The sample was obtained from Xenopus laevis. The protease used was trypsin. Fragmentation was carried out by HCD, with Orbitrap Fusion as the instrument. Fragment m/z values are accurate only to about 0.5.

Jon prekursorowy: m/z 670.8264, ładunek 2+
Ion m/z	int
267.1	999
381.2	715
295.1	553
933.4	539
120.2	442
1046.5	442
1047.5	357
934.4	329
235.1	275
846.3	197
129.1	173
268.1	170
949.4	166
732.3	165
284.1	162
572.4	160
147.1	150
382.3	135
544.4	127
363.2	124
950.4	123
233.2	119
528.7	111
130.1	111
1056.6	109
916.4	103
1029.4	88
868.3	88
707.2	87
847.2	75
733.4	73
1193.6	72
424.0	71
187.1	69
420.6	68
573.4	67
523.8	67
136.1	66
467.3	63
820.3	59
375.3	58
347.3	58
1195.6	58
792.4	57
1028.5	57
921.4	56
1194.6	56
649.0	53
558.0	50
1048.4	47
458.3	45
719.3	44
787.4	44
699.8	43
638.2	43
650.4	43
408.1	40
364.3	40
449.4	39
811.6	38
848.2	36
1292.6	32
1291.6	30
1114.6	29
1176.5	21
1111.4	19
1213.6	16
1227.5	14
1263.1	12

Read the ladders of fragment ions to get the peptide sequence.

A precursor at m/z 670.8264 with charge 2+ means a neutral mass of 1339.638 Da.

The y series is read from the C-terminus and starts from water plus a proton (19.018):
y1 147.1: +128.1 = K/Q
y2 284.1: +137.0 = H
y3 381.2: +97.1 = P
y4 544.4: +163.2 = Y
y6 732.3: +187.9 = possibly G + M, or S + T (order not shown)
y7 846.3: +114.0 = N
y8 933.4: +87.1 = S
y9 1046.5: +113.1 = L/I
y10 1193.6: +147.1 = F
From the last y ion to the whole peptide (MH+): 147.0 = F

The b series is read from the N-terminus and starts from a proton (1.007):
b2 295.1: +294.1 = possibly F + F, or F + M(+15.99), or M + Y, or M(+15.99) + M(+15.99) (order not shown)
b3 408.1: +113.0 = L/I

These singly charged ions give only part of the sequence: FFLSN[187.9 Da]YPH(K/Q). L is written for L/I.

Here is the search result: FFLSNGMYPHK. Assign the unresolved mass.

Gap 187.9 -> GM (188.062)
Whole peptide: calculated 1339.638 Da, measured 1339.638.

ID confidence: confident, 99%
Labelled peaks: y1-H2O (129.1) | Imm-Y (136.1) | y1 (147.1) | a2 (267.1) | y2 (284.1) | b2 (295.1) | y3-H2O (363.2) | y3 (381.2) | y3 iso1 (382.3) | b3 (408.1) | y9 2+ (523.8) | y4 (544.4) | y6 (732.3) | y6 iso1 (733.4) | y7 (846.3) | y7 iso1 (847.2) | y8-NH3 (916.4) | y8 (933.4) | y8 iso1 (934.4) | y9-H2O (1028.5) | y9-NH3 or a9 (1029.4) | y9 (1046.5) | y9 iso1 (1047.5) | y10 (1193.6)